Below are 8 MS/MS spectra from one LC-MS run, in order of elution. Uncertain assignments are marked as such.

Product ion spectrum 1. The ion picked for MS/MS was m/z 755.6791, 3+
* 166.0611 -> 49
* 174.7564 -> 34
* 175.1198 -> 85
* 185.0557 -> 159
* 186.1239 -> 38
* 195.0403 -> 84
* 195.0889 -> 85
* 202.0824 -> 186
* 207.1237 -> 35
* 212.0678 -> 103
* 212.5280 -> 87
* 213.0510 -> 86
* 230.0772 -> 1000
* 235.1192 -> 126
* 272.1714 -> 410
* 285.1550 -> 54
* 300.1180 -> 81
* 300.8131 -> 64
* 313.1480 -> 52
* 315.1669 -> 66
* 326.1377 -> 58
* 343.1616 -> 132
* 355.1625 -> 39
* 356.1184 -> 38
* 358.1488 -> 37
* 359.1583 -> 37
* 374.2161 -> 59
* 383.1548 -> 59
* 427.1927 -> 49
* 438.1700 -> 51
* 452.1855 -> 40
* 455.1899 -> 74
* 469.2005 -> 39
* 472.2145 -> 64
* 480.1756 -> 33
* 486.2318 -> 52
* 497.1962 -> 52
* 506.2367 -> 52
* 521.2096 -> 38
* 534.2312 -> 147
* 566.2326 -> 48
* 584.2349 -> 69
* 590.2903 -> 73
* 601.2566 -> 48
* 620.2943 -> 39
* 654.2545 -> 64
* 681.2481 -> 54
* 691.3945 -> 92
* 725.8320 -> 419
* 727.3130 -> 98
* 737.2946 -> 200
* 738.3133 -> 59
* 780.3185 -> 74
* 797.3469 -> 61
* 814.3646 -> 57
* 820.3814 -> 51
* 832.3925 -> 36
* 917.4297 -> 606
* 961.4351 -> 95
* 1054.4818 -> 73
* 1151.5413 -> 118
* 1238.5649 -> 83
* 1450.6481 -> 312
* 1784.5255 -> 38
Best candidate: DNLGNSNVPDSPHPTESEAAGR isolated at M+1 - 0.99
Calculated monoisotopic mass: 2263.0101 Da; Explained intensity: 65%; Neutral mass: 2264.015 Da (M+1 peak)
Interpreted peaks:
* 166.0611 -> 49 none
* 174.7564 -> 34 none
* 175.1198 -> 85 y1
* 185.0557 -> 159 none
* 186.1239 -> 38 none
* 195.0403 -> 84 none
* 195.0889 -> 85 none
* 202.0824 -> 186 a2
* 207.1237 -> 35 int PH-CO
* 212.0678 -> 103 b2-H2O
* 212.5280 -> 87 none
* 213.0510 -> 86 b2-NH3
* 230.0772 -> 1000 b2
* 235.1192 -> 126 int PH
* 272.1714 -> 410 none
* 285.1550 -> 54 int NLG
* 300.1180 -> 81 int PDS
* 300.8131 -> 64 none
* 313.1480 -> 52 none
* 315.1669 -> 66 a3
* 326.1377 -> 58 b3-NH3
* 343.1616 -> 132 b3
* 355.1625 -> 39 none
* 356.1184 -> 38 none
* 358.1488 -> 37 none
* 359.1583 -> 37 int SEAA
* 374.2161 -> 59 y4
* 383.1548 -> 59 b4-NH3
* 427.1927 -> 49 none
* 438.1700 -> 51 none
* 452.1855 -> 40 none
* 455.1899 -> 74 none
* 469.2005 -> 39 none
* 472.2145 -> 64 none
* 480.1756 -> 33 none
* 486.2318 -> 52 y5-NH3
* 497.1962 -> 52 b5-NH3
* 506.2367 -> 52 none
* 521.2096 -> 38 none
* 534.2312 -> 147 int PDSPH
* 566.2326 -> 48 none
* 584.2349 -> 69 b6-NH3
* 590.2903 -> 73 y6
* 601.2566 -> 48 b6
* 620.2943 -> 39 none
* 654.2545 -> 64 none
* 681.2481 -> 54 none
* 691.3945 -> 92 none
* 725.8320 -> 419 y14++
* 727.3130 -> 98 none
* 737.2946 -> 200 none
* 738.3133 -> 59 none
* 780.3185 -> 74 none
* 797.3469 -> 61 b8-NH3
* 814.3646 -> 57 b8
* 820.3814 -> 51 y8
* 832.3925 -> 36 y16++
* 917.4297 -> 606 y9
* 961.4351 -> 95 y19++
* 1054.4818 -> 73 y10
* 1151.5413 -> 118 y11
* 1238.5649 -> 83 y12
* 1450.6481 -> 312 y14
* 1784.5255 -> 38 none

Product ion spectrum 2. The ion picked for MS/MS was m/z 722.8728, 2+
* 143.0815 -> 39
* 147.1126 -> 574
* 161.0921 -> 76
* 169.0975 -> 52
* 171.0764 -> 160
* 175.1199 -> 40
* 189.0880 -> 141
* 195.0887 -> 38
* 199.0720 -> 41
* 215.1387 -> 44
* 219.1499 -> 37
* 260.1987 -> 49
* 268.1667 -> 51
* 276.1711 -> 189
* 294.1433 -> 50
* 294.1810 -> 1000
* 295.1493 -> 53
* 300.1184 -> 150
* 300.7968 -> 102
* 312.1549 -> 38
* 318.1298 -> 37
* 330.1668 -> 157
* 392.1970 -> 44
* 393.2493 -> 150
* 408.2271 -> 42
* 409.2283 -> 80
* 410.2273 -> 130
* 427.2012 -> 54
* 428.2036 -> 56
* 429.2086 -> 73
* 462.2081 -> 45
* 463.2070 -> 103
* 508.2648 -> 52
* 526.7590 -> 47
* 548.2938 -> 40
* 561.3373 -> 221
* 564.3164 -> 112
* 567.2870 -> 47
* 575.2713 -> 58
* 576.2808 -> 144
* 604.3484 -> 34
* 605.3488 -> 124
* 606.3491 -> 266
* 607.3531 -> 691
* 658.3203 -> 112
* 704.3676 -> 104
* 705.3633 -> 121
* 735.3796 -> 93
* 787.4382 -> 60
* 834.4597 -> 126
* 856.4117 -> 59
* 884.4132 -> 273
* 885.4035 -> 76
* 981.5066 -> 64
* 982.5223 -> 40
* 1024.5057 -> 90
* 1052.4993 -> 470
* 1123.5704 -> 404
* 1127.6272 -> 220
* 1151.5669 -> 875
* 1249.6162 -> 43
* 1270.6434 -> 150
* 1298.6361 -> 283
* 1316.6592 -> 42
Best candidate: TSEPSRPEPAVFK - 0.99
Calculated monoisotopic mass: 1443.7358 Da; Explained intensity: 65%; Neutral mass: 1443.731 Da
Interpreted peaks:
* 143.0815 -> 39 none
* 147.1126 -> 574 y1
* 161.0921 -> 76 a2
* 169.0975 -> 52 int PA
* 171.0764 -> 160 b2-H2O
* 175.1199 -> 40 none
* 189.0880 -> 141 b2
* 195.0887 -> 38 none
* 199.0720 -> 41 none
* 215.1387 -> 44 none
* 219.1499 -> 37 none
* 260.1987 -> 49 none
* 268.1667 -> 51 int PAV
* 276.1711 -> 189 y2-H2O
* 294.1433 -> 50 none
* 294.1810 -> 1000 y2
* 295.1493 -> 53 none
* 300.1184 -> 150 b3-H2O
* 300.7968 -> 102 none
* 312.1549 -> 38 none
* 318.1298 -> 37 b3
* 330.1668 -> 157 none
* 392.1970 -> 44 none
* 393.2493 -> 150 y3
* 408.2271 -> 42 none
* 409.2283 -> 80 none
* 410.2273 -> 130 none
* 427.2012 -> 54 none
* 428.2036 -> 56 none
* 429.2086 -> 73 none
* 462.2081 -> 45 none
* 463.2070 -> 103 none
* 508.2648 -> 52 none
* 526.7590 -> 47 b10++
* 548.2938 -> 40 none
* 561.3373 -> 221 y5
* 564.3164 -> 112 y10++
* 567.2870 -> 47 b11-H2O++
* 575.2713 -> 58 none
* 576.2808 -> 144 b11++
* 604.3484 -> 34 none
* 605.3488 -> 124 none
* 606.3491 -> 266 none
* 607.3531 -> 691 none
* 658.3203 -> 112 b6
* 704.3676 -> 104 none
* 705.3633 -> 121 none
* 735.3796 -> 93 none
* 787.4382 -> 60 y7
* 834.4597 -> 126 none
* 856.4117 -> 59 a8
* 884.4132 -> 273 b8
* 885.4035 -> 76 none
* 981.5066 -> 64 none
* 982.5223 -> 40 none
* 1024.5057 -> 90 a10
* 1052.4993 -> 470 b10
* 1123.5704 -> 404 a11
* 1127.6272 -> 220 y10
* 1151.5669 -> 875 b11
* 1249.6162 -> 43 none
* 1270.6434 -> 150 a12
* 1298.6361 -> 283 b12
* 1316.6592 -> 42 none

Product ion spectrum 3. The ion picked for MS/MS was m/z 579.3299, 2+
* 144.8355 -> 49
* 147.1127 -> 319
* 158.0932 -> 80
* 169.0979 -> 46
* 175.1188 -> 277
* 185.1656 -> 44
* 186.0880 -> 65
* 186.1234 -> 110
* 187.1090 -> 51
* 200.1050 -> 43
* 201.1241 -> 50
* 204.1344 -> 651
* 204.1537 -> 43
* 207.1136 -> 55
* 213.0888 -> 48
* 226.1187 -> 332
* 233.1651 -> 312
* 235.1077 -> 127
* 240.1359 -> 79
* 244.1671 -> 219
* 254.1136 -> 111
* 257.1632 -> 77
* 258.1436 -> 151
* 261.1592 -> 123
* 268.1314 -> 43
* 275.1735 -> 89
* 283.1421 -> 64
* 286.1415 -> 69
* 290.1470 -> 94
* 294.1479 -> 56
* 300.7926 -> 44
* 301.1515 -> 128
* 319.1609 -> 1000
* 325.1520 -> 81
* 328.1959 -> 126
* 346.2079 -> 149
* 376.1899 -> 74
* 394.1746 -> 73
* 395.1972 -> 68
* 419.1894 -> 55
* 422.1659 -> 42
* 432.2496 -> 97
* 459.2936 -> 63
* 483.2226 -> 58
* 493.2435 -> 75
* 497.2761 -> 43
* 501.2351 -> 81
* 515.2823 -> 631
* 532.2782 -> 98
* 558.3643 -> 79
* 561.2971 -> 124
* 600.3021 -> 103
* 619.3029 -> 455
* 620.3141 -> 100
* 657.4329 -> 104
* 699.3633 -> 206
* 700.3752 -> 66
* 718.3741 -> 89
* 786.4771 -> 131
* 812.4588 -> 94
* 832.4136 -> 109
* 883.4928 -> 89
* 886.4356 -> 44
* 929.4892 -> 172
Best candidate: AGDKEVVIAQK - 0.99
Calculated monoisotopic mass: 1156.6452 Da; Explained intensity: 21%; Neutral mass: 1156.645 Da
Interpreted peaks:
* 144.8355 -> 49 none
* 147.1127 -> 319 y1
* 158.0932 -> 80 none
* 169.0979 -> 46 none
* 175.1188 -> 277 none
* 185.1656 -> 44 none
* 186.0880 -> 65 none
* 186.1234 -> 110 none
* 187.1090 -> 51 none
* 200.1050 -> 43 none
* 201.1241 -> 50 none
* 204.1344 -> 651 none
* 204.1537 -> 43 none
* 207.1136 -> 55 none
* 213.0888 -> 48 none
* 226.1187 -> 332 none
* 233.1651 -> 312 none
* 235.1077 -> 127 none
* 240.1359 -> 79 none
* 244.1671 -> 219 none
* 254.1136 -> 111 none
* 257.1632 -> 77 y2-H2O
* 258.1436 -> 151 y2-NH3
* 261.1592 -> 123 none
* 268.1314 -> 43 none
* 275.1735 -> 89 y2
* 283.1421 -> 64 none
* 286.1415 -> 69 none
* 290.1470 -> 94 none
* 294.1479 -> 56 none
* 300.7926 -> 44 none
* 301.1515 -> 128 none
* 319.1609 -> 1000 none
* 325.1520 -> 81 none
* 328.1959 -> 126 none
* 346.2079 -> 149 y3
* 376.1899 -> 74 none
* 394.1746 -> 73 none
* 395.1972 -> 68 none
* 419.1894 -> 55 none
* 422.1659 -> 42 none
* 432.2496 -> 97 none
* 459.2936 -> 63 y4
* 483.2226 -> 58 b5-H2O
* 493.2435 -> 75 none
* 497.2761 -> 43 b10-H2O++
* 501.2351 -> 81 b5
* 515.2823 -> 631 none
* 532.2782 -> 98 none
* 558.3643 -> 79 y5
* 561.2971 -> 124 none
* 600.3021 -> 103 b6
* 619.3029 -> 455 none
* 620.3141 -> 100 none
* 657.4329 -> 104 y6
* 699.3633 -> 206 b7
* 700.3752 -> 66 none
* 718.3741 -> 89 none
* 786.4771 -> 131 y7
* 812.4588 -> 94 b8
* 832.4136 -> 109 none
* 883.4928 -> 89 b9
* 886.4356 -> 44 none
* 929.4892 -> 172 none

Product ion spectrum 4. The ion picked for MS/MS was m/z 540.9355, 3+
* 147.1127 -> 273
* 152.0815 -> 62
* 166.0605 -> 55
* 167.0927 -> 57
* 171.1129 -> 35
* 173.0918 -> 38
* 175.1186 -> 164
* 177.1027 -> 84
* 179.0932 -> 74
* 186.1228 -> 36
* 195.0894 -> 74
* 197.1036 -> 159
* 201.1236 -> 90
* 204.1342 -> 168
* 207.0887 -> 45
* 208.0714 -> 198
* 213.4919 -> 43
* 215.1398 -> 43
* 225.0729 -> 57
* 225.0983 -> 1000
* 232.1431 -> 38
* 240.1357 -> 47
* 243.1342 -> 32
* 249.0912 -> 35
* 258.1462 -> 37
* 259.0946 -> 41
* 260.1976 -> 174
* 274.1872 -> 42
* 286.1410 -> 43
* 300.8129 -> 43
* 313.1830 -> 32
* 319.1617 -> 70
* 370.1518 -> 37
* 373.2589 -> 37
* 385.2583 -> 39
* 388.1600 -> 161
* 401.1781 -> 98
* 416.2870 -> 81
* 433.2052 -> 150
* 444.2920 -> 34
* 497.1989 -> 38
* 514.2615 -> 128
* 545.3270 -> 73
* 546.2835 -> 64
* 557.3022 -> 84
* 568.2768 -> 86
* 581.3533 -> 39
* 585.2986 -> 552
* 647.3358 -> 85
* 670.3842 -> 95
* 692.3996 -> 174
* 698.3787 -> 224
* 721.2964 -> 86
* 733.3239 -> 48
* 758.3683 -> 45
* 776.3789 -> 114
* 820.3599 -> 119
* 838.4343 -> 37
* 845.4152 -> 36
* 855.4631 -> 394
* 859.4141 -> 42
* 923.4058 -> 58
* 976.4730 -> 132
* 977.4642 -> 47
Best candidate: RDEIAIM[Oxidation]ETINN[Deamidated]GK - 0.99
Calculated monoisotopic mass: 1619.7825 Da; Explained intensity: 35%; Neutral mass: 1619.785 Da
Interpreted peaks:
* 147.1127 -> 273 y1
* 152.0815 -> 62 none
* 166.0605 -> 55 none
* 167.0927 -> 57 none
* 171.1129 -> 35 none
* 173.0918 -> 38 none
* 175.1186 -> 164 none
* 177.1027 -> 84 none
* 179.0932 -> 74 none
* 186.1228 -> 36 y2-H2O
* 195.0894 -> 74 none
* 197.1036 -> 159 none
* 201.1236 -> 90 none
* 204.1342 -> 168 y2
* 207.0887 -> 45 none
* 208.0714 -> 198 none
* 213.4919 -> 43 none
* 215.1398 -> 43 none
* 225.0729 -> 57 none
* 225.0983 -> 1000 none
* 232.1431 -> 38 none
* 240.1357 -> 47 none
* 243.1342 -> 32 none
* 249.0912 -> 35 none
* 258.1462 -> 37 none
* 259.0946 -> 41 none
* 260.1976 -> 174 none
* 274.1872 -> 42 none
* 286.1410 -> 43 none
* 300.8129 -> 43 none
* 313.1830 -> 32 none
* 319.1617 -> 70 y3
* 370.1518 -> 37 none
* 373.2589 -> 37 none
* 385.2583 -> 39 none
* 388.1600 -> 161 none
* 401.1781 -> 98 b3
* 416.2870 -> 81 none
* 433.2052 -> 150 y4
* 444.2920 -> 34 none
* 497.1989 -> 38 none
* 514.2615 -> 128 b4
* 545.3270 -> 73 none
* 546.2835 -> 64 y5
* 557.3022 -> 84 a5
* 568.2768 -> 86 b5-NH3
* 581.3533 -> 39 none
* 585.2986 -> 552 b5
* 647.3358 -> 85 y6
* 670.3842 -> 95 a6
* 692.3996 -> 174 none
* 698.3787 -> 224 b6
* 721.2964 -> 86 none
* 733.3239 -> 48 none
* 758.3683 -> 45 y7-H2O
* 776.3789 -> 114 y7
* 820.3599 -> 119 none
* 838.4343 -> 37 none
* 845.4152 -> 36 b7
* 855.4631 -> 394 none
* 859.4141 -> 42 y8-CH4SO
* 923.4058 -> 58 y8
* 976.4730 -> 132 none
* 977.4642 -> 47 none

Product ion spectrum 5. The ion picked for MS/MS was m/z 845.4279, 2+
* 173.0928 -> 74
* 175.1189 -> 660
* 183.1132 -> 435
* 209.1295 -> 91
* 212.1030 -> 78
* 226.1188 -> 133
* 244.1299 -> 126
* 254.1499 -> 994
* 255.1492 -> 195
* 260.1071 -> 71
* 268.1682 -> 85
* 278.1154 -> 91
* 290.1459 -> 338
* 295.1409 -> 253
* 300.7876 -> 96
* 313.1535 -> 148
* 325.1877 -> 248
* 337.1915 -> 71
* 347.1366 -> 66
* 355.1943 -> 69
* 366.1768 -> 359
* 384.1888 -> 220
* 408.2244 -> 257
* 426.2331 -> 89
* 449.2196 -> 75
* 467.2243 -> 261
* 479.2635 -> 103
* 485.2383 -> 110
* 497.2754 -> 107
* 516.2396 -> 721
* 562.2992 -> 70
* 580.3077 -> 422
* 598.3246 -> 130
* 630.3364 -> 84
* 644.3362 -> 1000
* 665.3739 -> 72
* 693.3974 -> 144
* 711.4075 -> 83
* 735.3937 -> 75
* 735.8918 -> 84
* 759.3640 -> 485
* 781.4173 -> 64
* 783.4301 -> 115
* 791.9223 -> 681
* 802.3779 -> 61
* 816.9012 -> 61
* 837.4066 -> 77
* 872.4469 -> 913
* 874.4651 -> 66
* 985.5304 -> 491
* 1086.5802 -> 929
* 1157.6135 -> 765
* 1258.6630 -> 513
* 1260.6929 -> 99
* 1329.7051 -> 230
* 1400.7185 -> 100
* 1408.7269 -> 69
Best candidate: W[Oxidation]SGARNAILTQWDR - 0.60
Neutral mass: 1688.841 Da
Interpreted peaks:
* 173.0928 -> 74 none
* 175.1189 -> 660 y1
* 183.1132 -> 435 none
* 209.1295 -> 91 none
* 212.1030 -> 78 none
* 226.1188 -> 133 none
* 244.1299 -> 126 none
* 254.1499 -> 994 none
* 255.1492 -> 195 none
* 260.1071 -> 71 none
* 268.1682 -> 85 none
* 278.1154 -> 91 none
* 290.1459 -> 338 y2
* 295.1409 -> 253 none
* 300.7876 -> 96 none
* 313.1535 -> 148 none
* 325.1877 -> 248 none
* 337.1915 -> 71 none
* 347.1366 -> 66 b3
* 355.1943 -> 69 none
* 366.1768 -> 359 none
* 384.1888 -> 220 none
* 408.2244 -> 257 none
* 426.2331 -> 89 none
* 449.2196 -> 75 none
* 467.2243 -> 261 none
* 479.2635 -> 103 none
* 485.2383 -> 110 none
* 497.2754 -> 107 none
* 516.2396 -> 721 none
* 562.2992 -> 70 none
* 580.3077 -> 422 none
* 598.3246 -> 130 none
* 630.3364 -> 84 none
* 644.3362 -> 1000 none
* 665.3739 -> 72 none
* 693.3974 -> 144 none
* 711.4075 -> 83 none
* 735.3937 -> 75 y13-H2O++
* 735.8918 -> 84 y13-NH3++
* 759.3640 -> 485 b7
* 781.4173 -> 64 none
* 783.4301 -> 115 none
* 791.9223 -> 681 none
* 802.3779 -> 61 none
* 816.9012 -> 61 none
* 837.4066 -> 77 none
* 872.4469 -> 913 b8
* 874.4651 -> 66 none
* 985.5304 -> 491 b9
* 1086.5802 -> 929 b10
* 1157.6135 -> 765 none
* 1258.6630 -> 513 none
* 1260.6929 -> 99 none
* 1329.7051 -> 230 none
* 1400.7185 -> 100 b12
* 1408.7269 -> 69 none

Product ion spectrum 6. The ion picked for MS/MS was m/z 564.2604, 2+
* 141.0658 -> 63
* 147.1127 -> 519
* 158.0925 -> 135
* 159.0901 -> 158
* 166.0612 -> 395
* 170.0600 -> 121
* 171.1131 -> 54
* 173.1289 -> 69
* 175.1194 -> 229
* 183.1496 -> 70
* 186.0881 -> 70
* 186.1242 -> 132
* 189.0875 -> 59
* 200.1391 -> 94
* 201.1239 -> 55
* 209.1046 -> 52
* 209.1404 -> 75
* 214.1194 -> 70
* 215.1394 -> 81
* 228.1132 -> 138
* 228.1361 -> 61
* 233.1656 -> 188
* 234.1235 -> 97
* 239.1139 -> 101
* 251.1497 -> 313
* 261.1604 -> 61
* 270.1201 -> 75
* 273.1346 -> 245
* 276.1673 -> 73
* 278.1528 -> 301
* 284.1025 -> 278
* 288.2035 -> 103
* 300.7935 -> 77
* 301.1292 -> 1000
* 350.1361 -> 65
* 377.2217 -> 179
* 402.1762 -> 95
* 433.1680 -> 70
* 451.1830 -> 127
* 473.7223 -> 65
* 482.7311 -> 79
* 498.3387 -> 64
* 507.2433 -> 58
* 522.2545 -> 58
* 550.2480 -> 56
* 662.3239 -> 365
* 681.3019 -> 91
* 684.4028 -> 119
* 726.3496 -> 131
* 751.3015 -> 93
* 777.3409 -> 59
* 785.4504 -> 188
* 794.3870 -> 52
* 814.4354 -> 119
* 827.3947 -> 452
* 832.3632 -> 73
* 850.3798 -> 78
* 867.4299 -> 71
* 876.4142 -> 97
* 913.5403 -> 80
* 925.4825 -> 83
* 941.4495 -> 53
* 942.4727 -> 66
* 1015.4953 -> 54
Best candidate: YHTSFDVMK - 0.99
Calculated monoisotopic mass: 1126.5117 Da; Explained intensity: 40%; Neutral mass: 1126.506 Da
Interpreted peaks:
* 141.0658 -> 63 none
* 147.1127 -> 519 y1
* 158.0925 -> 135 none
* 159.0901 -> 158 none
* 166.0612 -> 395 none
* 170.0600 -> 121 none
* 171.1131 -> 54 none
* 173.1289 -> 69 none
* 175.1194 -> 229 none
* 183.1496 -> 70 none
* 186.0881 -> 70 none
* 186.1242 -> 132 none
* 189.0875 -> 59 none
* 200.1391 -> 94 none
* 201.1239 -> 55 none
* 209.1046 -> 52 none
* 209.1404 -> 75 none
* 214.1194 -> 70 none
* 215.1394 -> 81 none
* 228.1132 -> 138 none
* 228.1361 -> 61 none
* 233.1656 -> 188 none
* 234.1235 -> 97 none
* 239.1139 -> 101 none
* 251.1497 -> 313 none
* 261.1604 -> 61 none
* 270.1201 -> 75 none
* 273.1346 -> 245 a2
* 276.1673 -> 73 none
* 278.1528 -> 301 y2
* 284.1025 -> 278 none
* 288.2035 -> 103 none
* 300.7935 -> 77 none
* 301.1292 -> 1000 b2
* 350.1361 -> 65 int SFD
* 377.2217 -> 179 y3
* 402.1762 -> 95 b3
* 433.1680 -> 70 none
* 451.1830 -> 127 int TSFD
* 473.7223 -> 65 y8-H2O++
* 482.7311 -> 79 y8++
* 498.3387 -> 64 none
* 507.2433 -> 58 none
* 522.2545 -> 58 none
* 550.2480 -> 56 none
* 662.3239 -> 365 none
* 681.3019 -> 91 none
* 684.4028 -> 119 none
* 726.3496 -> 131 y6
* 751.3015 -> 93 b6
* 777.3409 -> 59 none
* 785.4504 -> 188 none
* 794.3870 -> 52 none
* 814.4354 -> 119 none
* 827.3947 -> 452 y7
* 832.3632 -> 73 b7-H2O
* 850.3798 -> 78 b7
* 867.4299 -> 71 none
* 876.4142 -> 97 none
* 913.5403 -> 80 none
* 925.4825 -> 83 none
* 941.4495 -> 53 none
* 942.4727 -> 66 none
* 1015.4953 -> 54 none

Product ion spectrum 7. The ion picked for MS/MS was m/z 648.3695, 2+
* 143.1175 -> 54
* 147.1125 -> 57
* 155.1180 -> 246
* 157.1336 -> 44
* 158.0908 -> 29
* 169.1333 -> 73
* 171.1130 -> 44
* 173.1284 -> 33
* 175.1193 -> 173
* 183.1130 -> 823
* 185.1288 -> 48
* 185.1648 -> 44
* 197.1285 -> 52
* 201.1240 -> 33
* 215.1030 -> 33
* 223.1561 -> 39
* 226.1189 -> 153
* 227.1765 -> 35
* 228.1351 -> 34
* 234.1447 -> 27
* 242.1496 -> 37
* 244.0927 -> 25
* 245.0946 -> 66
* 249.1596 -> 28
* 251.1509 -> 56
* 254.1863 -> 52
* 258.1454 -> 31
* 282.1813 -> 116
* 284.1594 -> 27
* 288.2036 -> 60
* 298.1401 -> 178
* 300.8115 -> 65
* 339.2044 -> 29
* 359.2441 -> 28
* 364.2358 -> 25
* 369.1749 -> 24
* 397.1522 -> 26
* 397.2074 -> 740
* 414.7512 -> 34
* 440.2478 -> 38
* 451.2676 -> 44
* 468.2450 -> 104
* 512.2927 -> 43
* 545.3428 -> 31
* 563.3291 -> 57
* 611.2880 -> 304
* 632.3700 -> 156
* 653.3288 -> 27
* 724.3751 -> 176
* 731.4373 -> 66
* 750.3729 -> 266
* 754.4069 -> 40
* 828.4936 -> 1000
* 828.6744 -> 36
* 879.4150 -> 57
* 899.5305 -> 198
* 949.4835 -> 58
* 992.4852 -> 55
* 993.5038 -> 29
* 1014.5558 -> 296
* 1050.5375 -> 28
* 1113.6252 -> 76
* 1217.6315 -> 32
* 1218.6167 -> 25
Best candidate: [Delta:H(2)C(2)]-VGVDAPVSSVALR - 0.90
Calculated monoisotopic mass: 1294.7245 Da; Explained intensity: 67%; Neutral mass: 1294.724 Da
Interpreted peaks:
* 143.1175 -> 54 int VA-CO
* 147.1125 -> 57 none
* 155.1180 -> 246 a2
* 157.1336 -> 44 int AL-CO
* 158.0908 -> 29 y1-NH3
* 169.1333 -> 73 int PV-CO
* 171.1130 -> 44 int VA
* 173.1284 -> 33 none
* 175.1193 -> 173 y1
* 183.1130 -> 823 b2
* 185.1288 -> 48 int AL
* 185.1648 -> 44 none
* 197.1285 -> 52 int PV
* 201.1240 -> 33 none
* 215.1030 -> 33 int VD
* 223.1561 -> 39 none
* 226.1189 -> 153 none
* 227.1765 -> 35 none
* 228.1351 -> 34 none
* 234.1447 -> 27 none
* 242.1496 -> 37 none
* 244.0927 -> 25 none
* 245.0946 -> 66 none
* 249.1596 -> 28 none
* 251.1509 -> 56 none
* 254.1863 -> 52 a3
* 258.1454 -> 31 int SVA
* 282.1813 -> 116 b3
* 284.1594 -> 27 int PVS
* 288.2036 -> 60 y2
* 298.1401 -> 178 none
* 300.8115 -> 65 none
* 339.2044 -> 29 none
* 359.2441 -> 28 y3
* 364.2358 -> 25 none
* 369.1749 -> 24 none
* 397.1522 -> 26 none
* 397.2074 -> 740 b4
* 414.7512 -> 34 y8++
* 440.2478 -> 38 a5
* 451.2676 -> 44 none
* 468.2450 -> 104 b5
* 512.2927 -> 43 none
* 545.3428 -> 31 y5
* 563.3291 -> 57 none
* 611.2880 -> 304 none
* 632.3700 -> 156 y6
* 653.3288 -> 27 none
* 724.3751 -> 176 none
* 731.4373 -> 66 y7
* 750.3729 -> 266 none
* 754.4069 -> 40 none
* 828.4936 -> 1000 y8
* 828.6744 -> 36 none
* 879.4150 -> 57 none
* 899.5305 -> 198 y9
* 949.4835 -> 58 none
* 992.4852 -> 55 none
* 993.5038 -> 29 none
* 1014.5558 -> 296 y10
* 1050.5375 -> 28 none
* 1113.6252 -> 76 y11
* 1217.6315 -> 32 none
* 1218.6167 -> 25 none

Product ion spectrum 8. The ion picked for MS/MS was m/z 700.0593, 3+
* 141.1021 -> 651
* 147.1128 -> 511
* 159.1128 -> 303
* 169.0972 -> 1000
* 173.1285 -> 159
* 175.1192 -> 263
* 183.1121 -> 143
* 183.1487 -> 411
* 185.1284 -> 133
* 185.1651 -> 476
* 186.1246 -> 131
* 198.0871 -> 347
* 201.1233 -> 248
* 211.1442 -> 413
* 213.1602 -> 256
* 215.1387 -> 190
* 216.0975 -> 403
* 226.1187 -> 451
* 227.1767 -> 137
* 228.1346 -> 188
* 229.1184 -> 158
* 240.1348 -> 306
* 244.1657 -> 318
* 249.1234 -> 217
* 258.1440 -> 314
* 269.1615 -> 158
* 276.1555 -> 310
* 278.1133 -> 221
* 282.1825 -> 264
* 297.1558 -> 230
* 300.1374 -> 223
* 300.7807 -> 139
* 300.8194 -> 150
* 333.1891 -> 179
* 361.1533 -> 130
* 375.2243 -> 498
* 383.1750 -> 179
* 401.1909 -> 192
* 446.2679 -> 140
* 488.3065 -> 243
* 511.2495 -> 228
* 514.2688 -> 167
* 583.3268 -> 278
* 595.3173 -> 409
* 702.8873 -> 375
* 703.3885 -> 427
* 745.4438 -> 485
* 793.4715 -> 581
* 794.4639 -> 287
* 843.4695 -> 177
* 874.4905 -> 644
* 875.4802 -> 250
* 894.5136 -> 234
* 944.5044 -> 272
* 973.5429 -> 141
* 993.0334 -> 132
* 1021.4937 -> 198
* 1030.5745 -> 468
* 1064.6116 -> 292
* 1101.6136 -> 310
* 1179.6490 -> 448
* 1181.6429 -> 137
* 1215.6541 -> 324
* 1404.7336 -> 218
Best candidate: IPAMTIAK[Carbamidomethyl]NAGVEGSLIVEK - 0.70
Neutral mass: 2097.156 Da
Interpreted peaks:
* 141.1021 -> 651 none
* 147.1128 -> 511 y1
* 159.1128 -> 303 none
* 169.0972 -> 1000 none
* 173.1285 -> 159 none
* 175.1192 -> 263 none
* 183.1121 -> 143 none
* 183.1487 -> 411 a2
* 185.1284 -> 133 none
* 185.1651 -> 476 none
* 186.1246 -> 131 none
* 198.0871 -> 347 none
* 201.1233 -> 248 none
* 211.1442 -> 413 b2
* 213.1602 -> 256 none
* 215.1387 -> 190 none
* 216.0975 -> 403 none
* 226.1187 -> 451 none
* 227.1767 -> 137 none
* 228.1346 -> 188 int AGV
* 229.1184 -> 158 none
* 240.1348 -> 306 none
* 244.1657 -> 318 none
* 249.1234 -> 217 none
* 258.1440 -> 314 y2-H2O
* 269.1615 -> 158 none
* 276.1555 -> 310 y2
* 278.1133 -> 221 none
* 282.1825 -> 264 b3
* 297.1558 -> 230 none
* 300.1374 -> 223 int PAM
* 300.7807 -> 139 none
* 300.8194 -> 150 none
* 333.1891 -> 179 none
* 361.1533 -> 130 none
* 375.2243 -> 498 y3
* 383.1750 -> 179 none
* 401.1909 -> 192 none
* 446.2679 -> 140 none
* 488.3065 -> 243 y4
* 511.2495 -> 228 none
* 514.2688 -> 167 b5
* 583.3268 -> 278 none
* 595.3173 -> 409 none
* 702.8873 -> 375 none
* 703.3885 -> 427 none
* 745.4438 -> 485 y7
* 793.4715 -> 581 none
* 794.4639 -> 287 none
* 843.4695 -> 177 y16++
* 874.4905 -> 644 y8
* 875.4802 -> 250 none
* 894.5136 -> 234 none
* 944.5044 -> 272 y18++
* 973.5429 -> 141 y9
* 993.0334 -> 132 y19++
* 1021.4937 -> 198 none
* 1030.5745 -> 468 y10
* 1064.6116 -> 292 none
* 1101.6136 -> 310 y11
* 1179.6490 -> 448 none
* 1181.6429 -> 137 none
* 1215.6541 -> 324 y12
* 1404.7336 -> 218 none

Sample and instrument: Sample organism: Rattus norvegicus. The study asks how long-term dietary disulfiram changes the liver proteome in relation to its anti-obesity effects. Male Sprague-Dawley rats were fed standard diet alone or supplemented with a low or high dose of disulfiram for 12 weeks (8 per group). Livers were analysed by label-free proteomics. Sample details: strain: Sprague-Dawley; material: liver; treatment: disulfiram; dose: 100 mg/kg body weight; medium: standard diet; time: 12 weeks. enzyme=trypsin. Acquisition: HCD on Q Exactive.